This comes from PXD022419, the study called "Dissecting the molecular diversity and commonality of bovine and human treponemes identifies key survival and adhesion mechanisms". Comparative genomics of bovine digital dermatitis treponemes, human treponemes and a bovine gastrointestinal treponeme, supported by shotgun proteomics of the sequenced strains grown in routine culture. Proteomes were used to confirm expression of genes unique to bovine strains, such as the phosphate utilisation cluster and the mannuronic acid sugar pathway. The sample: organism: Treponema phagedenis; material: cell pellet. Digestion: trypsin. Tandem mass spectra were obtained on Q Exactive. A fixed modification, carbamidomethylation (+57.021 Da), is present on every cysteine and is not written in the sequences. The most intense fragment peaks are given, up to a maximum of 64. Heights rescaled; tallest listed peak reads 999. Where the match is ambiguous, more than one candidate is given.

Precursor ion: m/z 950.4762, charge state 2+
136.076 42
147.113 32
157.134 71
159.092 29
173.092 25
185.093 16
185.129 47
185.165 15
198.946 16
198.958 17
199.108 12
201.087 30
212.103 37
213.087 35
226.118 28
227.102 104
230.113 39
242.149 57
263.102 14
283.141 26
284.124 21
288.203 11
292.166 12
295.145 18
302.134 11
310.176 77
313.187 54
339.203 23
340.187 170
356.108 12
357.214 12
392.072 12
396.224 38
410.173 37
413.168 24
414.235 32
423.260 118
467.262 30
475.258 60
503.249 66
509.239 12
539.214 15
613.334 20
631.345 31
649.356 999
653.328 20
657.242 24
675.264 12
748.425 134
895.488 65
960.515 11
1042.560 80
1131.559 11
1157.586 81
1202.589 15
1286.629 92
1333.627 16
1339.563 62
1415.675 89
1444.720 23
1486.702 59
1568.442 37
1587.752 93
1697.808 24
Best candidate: ALQTAEEDFFVPELYK (99%)
PTMs: none
Molecular formula: C89H130N18O28
Share of listed intensity explained: 84%
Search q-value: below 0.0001
Protein match: Lipoprotein (TPHV1_20011, A0A0B7GS89)
Measured neutral mass: 1898.938 Da
Residues whose order the peaks leave open: A1-L2, P12-E13
Interpreted peaks:
649.356: y5
340.187: internal-PEL
748.425: y6
423.260: y3
227.102: internal-PE
1587.752: y13
1286.629: y10
1415.675: y11
1157.586: y9
1042.560: y8
310.176: y2
157.134: a2
503.249: internal-PELY
895.488: y7
1486.702: y12
242.149: internal-LQ
313.187: b3
185.129: b2
136.076: immonium Y
230.113: internal-QT
396.224: b4-H2O
212.103: internal-QT-H2O
410.173: internal-DFF
147.113: y1
414.235: b4
631.345: y5-H2O
201.087: internal-AE
467.262: b5-H2O
173.092: internal-TA
1697.808: y14-H2O
284.124: internal-TAE-H2O
295.145: internal-FF
539.214: internal-EDFF
263.102: internal-DF
292.166: y2-H2O
509.239: internal-DFFV
199.108: internal-PE-CO
302.134: internal-TAE